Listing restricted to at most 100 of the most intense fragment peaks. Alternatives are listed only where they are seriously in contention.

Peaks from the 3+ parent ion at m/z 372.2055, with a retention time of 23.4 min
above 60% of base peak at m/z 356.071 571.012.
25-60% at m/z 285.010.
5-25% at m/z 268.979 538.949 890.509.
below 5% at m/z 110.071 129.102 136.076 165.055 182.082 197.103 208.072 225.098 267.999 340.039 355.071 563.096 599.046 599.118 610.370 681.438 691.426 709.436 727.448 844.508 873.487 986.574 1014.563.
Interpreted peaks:
y1 182.082
y7 890.509
b2 225.098
y7-NH3 873.487
a2 197.103
Imm-H 110.071
Imm-Y 136.076
Call: SHPERVKVY
Conf.: very likely
Modified residues: none
Matched intensity: 7%
Organism: Homo sapiens
Order not fixed by the main ion series: S1-H2, P3-V8

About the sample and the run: The biological material was derived from Homo sapiens. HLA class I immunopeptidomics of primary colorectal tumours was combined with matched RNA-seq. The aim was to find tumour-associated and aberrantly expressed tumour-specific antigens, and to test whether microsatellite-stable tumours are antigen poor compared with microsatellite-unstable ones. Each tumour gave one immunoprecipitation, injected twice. Sample details: material: primary tumor tissue (large intestine); clinical group: colorectal adenocarcinoma; extract: HLA class I peptides (W6/32 immunoprecipitation). No digest: the peptides were measured without adding a protease. The spectra were recorded on Orbitrap Ascend.